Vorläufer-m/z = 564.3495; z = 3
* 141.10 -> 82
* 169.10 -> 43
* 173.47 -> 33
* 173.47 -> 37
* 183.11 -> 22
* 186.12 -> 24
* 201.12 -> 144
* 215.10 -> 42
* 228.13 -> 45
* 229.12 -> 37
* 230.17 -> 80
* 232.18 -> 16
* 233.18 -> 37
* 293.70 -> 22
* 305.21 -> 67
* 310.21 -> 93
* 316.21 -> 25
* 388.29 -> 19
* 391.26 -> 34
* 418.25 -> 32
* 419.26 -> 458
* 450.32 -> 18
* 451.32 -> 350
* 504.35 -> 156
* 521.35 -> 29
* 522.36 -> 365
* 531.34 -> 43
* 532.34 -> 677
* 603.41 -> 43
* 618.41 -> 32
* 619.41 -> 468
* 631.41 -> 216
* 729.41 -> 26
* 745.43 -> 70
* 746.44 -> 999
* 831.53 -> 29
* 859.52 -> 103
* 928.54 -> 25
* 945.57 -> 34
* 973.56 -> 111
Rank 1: (itraq8)-NLVDLNVPAK(itraq8)
Estimated probability: 99%
Molecular formula: C62[13C]14H131N19[15N]2O21
Calculated mass: 1690.0239 Da
Error: +1.6 ppm
Explained intensity: 89%
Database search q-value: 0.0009
Specificity: one end was not made by the enzyme
Fragment matches:
* 141.10 -> 82 = internal PA-CO
* 169.10 -> 43 = internal PA
* 173.47 -> 33 = ?
* 173.47 -> 37 = ?
* 183.11 -> 22 = ?
* 186.12 -> 24 = ?
* 201.12 -> 144 = internal DL-CO
* 215.10 -> 42 = internal VD
* 228.13 -> 45 = internal LN
* 229.12 -> 37 = internal DL
* 230.17 -> 80 = ?
* 232.18 -> 16 = ?
* 233.18 -> 37 = ?
* 293.70 -> 22 = ?
* 305.21 -> 67 = whole tag
* 310.21 -> 93 = y3^2+
* 316.21 -> 25 = ?
* 388.29 -> 19 = ?
* 391.26 -> 34 = a1
* 418.25 -> 32 = ?
* 419.26 -> 458 = b1
* 450.32 -> 18 = ?
* 451.32 -> 350 = y1
* 504.35 -> 156 = a2
* 521.35 -> 29 = ?
* 522.36 -> 365 = y2
* 531.34 -> 43 = ?
* 532.34 -> 677 = b2
* 603.41 -> 43 = a3
* 618.41 -> 32 = ?
* 619.41 -> 468 = y3
* 631.41 -> 216 = b3
* 729.41 -> 26 = b4-NH3
* 745.43 -> 70 = ?
* 746.44 -> 999 = b4
* 831.53 -> 29 = a5
* 859.52 -> 103 = b5
* 928.54 -> 25 = ?
* 945.57 -> 34 = a6
* 973.56 -> 111 = b6

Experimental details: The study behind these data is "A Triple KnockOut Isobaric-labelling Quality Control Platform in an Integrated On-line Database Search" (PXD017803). In terms of species, the sample is from Saccharomyces cerevisiae. Proteins were cut into peptides with trypsin. Which fragmentation method? HCD.